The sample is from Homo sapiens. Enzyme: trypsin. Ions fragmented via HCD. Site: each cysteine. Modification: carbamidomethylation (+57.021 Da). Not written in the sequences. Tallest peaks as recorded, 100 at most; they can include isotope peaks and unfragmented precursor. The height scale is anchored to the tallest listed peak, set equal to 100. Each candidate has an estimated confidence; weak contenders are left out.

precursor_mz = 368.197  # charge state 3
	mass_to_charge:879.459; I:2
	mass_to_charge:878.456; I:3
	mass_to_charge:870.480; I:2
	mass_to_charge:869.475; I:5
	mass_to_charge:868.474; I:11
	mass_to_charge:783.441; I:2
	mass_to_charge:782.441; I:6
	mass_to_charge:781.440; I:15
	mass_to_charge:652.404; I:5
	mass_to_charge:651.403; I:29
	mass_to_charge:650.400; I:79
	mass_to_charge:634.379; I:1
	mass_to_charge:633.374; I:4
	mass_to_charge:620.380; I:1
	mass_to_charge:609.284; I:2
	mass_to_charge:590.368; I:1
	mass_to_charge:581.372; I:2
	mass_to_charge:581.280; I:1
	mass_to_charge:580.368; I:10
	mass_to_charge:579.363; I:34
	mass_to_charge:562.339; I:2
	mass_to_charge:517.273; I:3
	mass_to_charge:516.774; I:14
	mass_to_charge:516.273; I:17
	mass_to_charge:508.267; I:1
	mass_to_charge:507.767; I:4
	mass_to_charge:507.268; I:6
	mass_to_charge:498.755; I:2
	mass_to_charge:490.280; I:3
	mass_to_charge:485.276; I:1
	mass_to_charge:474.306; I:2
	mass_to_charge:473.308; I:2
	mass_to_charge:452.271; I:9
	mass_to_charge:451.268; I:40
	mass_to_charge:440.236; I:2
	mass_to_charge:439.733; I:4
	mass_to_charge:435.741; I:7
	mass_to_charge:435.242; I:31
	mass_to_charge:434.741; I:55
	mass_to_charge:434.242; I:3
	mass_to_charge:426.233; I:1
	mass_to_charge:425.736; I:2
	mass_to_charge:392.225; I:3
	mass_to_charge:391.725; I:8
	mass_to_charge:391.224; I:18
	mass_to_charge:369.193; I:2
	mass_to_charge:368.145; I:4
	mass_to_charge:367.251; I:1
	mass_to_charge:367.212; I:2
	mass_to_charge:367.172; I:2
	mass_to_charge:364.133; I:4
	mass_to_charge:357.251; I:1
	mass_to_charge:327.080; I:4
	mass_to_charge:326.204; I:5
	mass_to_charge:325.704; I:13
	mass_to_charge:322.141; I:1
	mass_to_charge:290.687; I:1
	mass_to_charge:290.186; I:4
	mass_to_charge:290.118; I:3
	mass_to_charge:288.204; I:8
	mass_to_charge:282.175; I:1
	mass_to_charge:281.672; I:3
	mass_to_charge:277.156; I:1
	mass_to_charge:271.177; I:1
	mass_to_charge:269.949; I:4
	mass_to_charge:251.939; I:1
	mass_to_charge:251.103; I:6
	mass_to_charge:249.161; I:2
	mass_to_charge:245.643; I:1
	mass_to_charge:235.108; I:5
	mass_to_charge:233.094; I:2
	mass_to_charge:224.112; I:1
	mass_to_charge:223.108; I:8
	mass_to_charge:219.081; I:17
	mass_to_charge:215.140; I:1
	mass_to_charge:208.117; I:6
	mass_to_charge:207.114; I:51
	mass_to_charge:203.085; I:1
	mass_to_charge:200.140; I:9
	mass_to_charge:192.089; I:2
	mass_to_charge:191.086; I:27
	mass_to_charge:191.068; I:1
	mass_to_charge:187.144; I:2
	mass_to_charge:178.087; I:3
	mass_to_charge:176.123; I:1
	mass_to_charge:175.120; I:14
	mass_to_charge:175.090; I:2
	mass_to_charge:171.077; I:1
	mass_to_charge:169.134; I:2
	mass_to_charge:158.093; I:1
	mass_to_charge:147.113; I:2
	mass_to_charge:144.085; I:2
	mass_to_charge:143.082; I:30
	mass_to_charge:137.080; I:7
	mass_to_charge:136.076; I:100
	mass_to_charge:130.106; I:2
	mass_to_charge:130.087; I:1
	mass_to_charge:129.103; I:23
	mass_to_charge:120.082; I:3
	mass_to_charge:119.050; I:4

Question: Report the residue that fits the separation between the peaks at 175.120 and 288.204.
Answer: gap=113.084; residue=leucine or isoleucine (L/I); residue mass=113.084

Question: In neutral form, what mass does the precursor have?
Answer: Neutral mass = 3 × (m/z − 1.00728) = 1101.569 Da.

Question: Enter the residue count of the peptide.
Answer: 9 residues in total.

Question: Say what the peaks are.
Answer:
y1 +R	175.120
y2 +L	288.204
y3 +Y	451.268
y4 +K	579.363
y4++	290.186
y5 +A	650.400
y5++	325.704
y6 +M	781.440
y6++	391.224
y7 +S	868.474
y7++	434.741
y8++ +Y	516.273
b2 +AY	235.108
b3 +S	322.141
y1-NH3	158.093
y2-NH3	271.177
y3-NH3	434.242
y4-NH3	562.339
y4-NH3++	281.672
y5-NH3	633.374
y7-H2O++	425.736
y8-H2O++	507.268
a2	207.114
internal-MA-CO	175.090
internal-SM-CO	191.086
internal-AK	200.140
internal-MA	203.085
internal-SM	219.081
internal-YS-CO	223.108
internal-YS-H2O	233.094
internal-YL-CO	249.161
internal-YS	251.103
internal-YL	277.156
internal-SMA	290.118
immonium Y	136.076
immonium Y isotope	137.080
y1 isotope	176.123
internal-SM-CO isotope	192.089
a2 isotope	208.117
internal-YS-CO isotope	224.112
y4-NH3++ isotope	282.175
y4++ isotope	290.687
y5++ isotope	326.204
y6++ isotope	391.725
y6++ 2nd isotope	392.225
y7++ isotope	435.242
y7++ 2nd isotope	435.741
y3 isotope	452.271
y8-H2O++ isotope	507.767
y8-H2O++ 2nd isotope	508.267
y8++ isotope	516.774
y8++ 2nd isotope	517.273
y4 isotope	580.368
y4 2nd isotope	581.372
y5-NH3 isotope	634.379
y5 isotope	651.403
y5 2nd isotope	652.404
y6 isotope	782.441
y6 2nd isotope	783.441
y7 isotope	869.475
y7 2nd isotope	870.480

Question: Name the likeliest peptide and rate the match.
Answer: AYSMAKYLR
Certainty: 0.99

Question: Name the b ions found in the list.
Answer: b2 and b3.

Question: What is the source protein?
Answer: Profilin-2 (PFN2, P35080), residues 128 to 136.

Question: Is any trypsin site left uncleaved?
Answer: It contains 1, located after K6.